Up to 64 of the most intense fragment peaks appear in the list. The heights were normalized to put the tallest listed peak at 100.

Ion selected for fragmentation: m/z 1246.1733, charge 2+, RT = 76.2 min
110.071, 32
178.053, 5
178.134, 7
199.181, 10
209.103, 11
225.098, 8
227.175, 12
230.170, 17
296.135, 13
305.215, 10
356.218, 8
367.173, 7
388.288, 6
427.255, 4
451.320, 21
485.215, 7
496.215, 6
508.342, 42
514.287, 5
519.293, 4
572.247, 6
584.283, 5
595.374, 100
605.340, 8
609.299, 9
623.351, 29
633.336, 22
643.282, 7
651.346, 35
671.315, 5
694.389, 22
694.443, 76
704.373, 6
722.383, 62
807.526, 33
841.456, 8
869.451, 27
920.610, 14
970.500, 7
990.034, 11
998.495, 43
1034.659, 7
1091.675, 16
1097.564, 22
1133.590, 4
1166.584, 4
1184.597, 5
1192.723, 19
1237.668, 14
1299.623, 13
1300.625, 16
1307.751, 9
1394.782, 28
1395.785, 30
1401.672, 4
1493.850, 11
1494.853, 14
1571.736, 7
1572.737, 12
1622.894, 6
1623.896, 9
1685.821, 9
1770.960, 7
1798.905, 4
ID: LLEASHAFEVSDTGNLIVSGK[TMTpro] (very high)
Modified residues: a TMTpro tag on K21
Theoretical neutral mass: 2490.3291 Da
Precursor error: +1.2 ppm
Explained intensity: 88%
Bond coverage: 19 of 20
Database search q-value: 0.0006
From protein: Fatty acid synthase (Fasn, P19096)
Taxon: Mus musculus
Neutral mass: 2490.332 Da
Interpreted peaks:
595.374 → y3
694.443 → y4
722.383 → b7
998.495 → b9
508.342 → y2
651.346 → b6
807.526 → y5
110.071 → immonium H
1395.785 → y11 M+1
623.351 → a6
1394.782 → y11
869.451 → b8
1097.564 → b10
633.336 → b6-H2O
694.389 → a7
451.320 → y1
1192.723 → y9
1091.675 → y8
1300.625 → b12 M+1
920.610 → y6
1237.668 → prec-NH3++
1494.853 → y12 M+1
296.135 → internal ASH
1299.623 → b12
1572.737 → b15 M+1
227.175 → b2
209.103 → internal HA
1493.850 → y12
199.181 → a2
305.215 → intact tag
1307.751 → y10
1623.896 → y13 M+1
225.098 → internal SH
841.456 → a8
356.218 → b3
367.173 → internal ASHA
1571.736 → b15
970.500 → a9
1034.659 → y7
485.215 → internal HAFE
704.373 → b7-H2O
1622.894 → y13
514.287 → b5
1184.597 → b11
427.255 → b4
1166.584 → b11-H2O

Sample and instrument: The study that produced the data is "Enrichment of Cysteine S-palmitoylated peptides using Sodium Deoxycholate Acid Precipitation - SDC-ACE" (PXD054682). The study covers Acyrthosiphon pisum and Mus musculus. Sample conditions: material: tissue membrane protein fraction (pooled TMT mix of six tissues); tmt channels: kidney, heart, brain, liver, brown adipose tissue, white adipose tissue (2 replicates each), tissue mixture; extract: SDC-ACE enriched de-palmitoylated peptides; method: TMTpro labelling, high pH RP fractionation, Orbitrap Exploris 480, HCD; fraction: high pH fraction 04. The protease used was trypsin. Acquired with HCD fragmentation.